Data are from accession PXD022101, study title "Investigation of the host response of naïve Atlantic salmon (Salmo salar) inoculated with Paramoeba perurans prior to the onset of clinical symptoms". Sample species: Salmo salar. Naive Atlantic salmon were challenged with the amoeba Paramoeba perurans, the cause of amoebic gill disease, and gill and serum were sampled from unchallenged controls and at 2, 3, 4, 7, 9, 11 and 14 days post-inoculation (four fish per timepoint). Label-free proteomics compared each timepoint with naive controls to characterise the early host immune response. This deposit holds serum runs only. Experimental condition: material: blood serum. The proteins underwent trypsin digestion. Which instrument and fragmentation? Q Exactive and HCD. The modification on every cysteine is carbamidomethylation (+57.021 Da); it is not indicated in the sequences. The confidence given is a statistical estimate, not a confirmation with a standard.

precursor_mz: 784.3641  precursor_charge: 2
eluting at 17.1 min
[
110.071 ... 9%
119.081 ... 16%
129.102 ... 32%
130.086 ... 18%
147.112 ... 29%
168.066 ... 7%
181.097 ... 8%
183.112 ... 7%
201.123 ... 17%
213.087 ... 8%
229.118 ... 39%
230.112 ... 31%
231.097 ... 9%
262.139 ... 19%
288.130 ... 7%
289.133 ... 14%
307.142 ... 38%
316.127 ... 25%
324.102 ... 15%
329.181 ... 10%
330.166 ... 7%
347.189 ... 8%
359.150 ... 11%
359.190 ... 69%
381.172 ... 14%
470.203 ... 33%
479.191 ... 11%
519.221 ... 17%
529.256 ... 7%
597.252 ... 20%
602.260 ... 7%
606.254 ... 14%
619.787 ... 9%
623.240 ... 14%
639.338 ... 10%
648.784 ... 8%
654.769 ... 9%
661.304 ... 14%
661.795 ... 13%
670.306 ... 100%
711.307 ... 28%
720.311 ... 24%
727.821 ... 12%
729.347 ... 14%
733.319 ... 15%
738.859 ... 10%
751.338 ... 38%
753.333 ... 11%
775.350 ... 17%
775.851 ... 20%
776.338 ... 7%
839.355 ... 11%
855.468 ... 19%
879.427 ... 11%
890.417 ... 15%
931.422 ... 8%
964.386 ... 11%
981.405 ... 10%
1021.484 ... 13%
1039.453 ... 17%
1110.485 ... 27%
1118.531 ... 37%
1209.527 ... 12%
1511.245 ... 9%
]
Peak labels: nothing assigned
Rank 1: no peptide assigned